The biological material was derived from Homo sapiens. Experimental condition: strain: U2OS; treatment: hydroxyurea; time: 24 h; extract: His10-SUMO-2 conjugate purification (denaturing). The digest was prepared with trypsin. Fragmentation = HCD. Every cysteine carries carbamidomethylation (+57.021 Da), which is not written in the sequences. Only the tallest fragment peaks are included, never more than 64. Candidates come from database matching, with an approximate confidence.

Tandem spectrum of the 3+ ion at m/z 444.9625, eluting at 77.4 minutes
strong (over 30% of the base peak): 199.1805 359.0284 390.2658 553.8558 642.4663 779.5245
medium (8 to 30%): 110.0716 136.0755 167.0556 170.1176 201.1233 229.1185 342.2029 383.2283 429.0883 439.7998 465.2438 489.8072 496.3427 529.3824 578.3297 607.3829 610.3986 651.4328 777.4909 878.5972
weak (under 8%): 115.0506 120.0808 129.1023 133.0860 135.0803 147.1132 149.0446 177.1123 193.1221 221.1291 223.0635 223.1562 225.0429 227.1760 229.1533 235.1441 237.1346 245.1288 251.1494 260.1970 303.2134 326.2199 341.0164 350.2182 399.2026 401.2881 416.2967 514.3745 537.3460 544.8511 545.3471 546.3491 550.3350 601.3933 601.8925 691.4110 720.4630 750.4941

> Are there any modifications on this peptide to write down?
Negative.

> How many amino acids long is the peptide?
Peptide length = 11 residues.

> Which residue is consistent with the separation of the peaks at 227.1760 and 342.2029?
Measured gap 115.0269 versus residue mass 115.0269: a match to aspartate (D).

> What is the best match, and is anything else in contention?
IIDLVHLLLRK (0.99)

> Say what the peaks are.
immonium H = 110.0716, y1-H2O = 129.1023, y1 = 147.1132, a2 = 199.1805, int(ID-CO) = 201.1233, int(HL-CO) = 223.1562, b2 = 227.1760, int(ID) = 229.1185, int(VH) = 237.1346, int(HL) = 251.1494, y2 = 303.2134, b3 = 342.2029, int(LVH) = 350.2182, y6++ = 390.2658, y3 = 416.2967, y7++ = 439.7998, int(DLVH) = 465.2438, y8++ = 496.3427, y4 = 529.3824, y9-H2O++ = 544.8511, y9-NH3++ = 545.3471, y9++ = 553.8558, y10-H2O++ = 601.3933, y10++ = 610.3986, y5 = 642.4663, b6 = 691.4110, y6 = 779.5245, y7 = 878.5972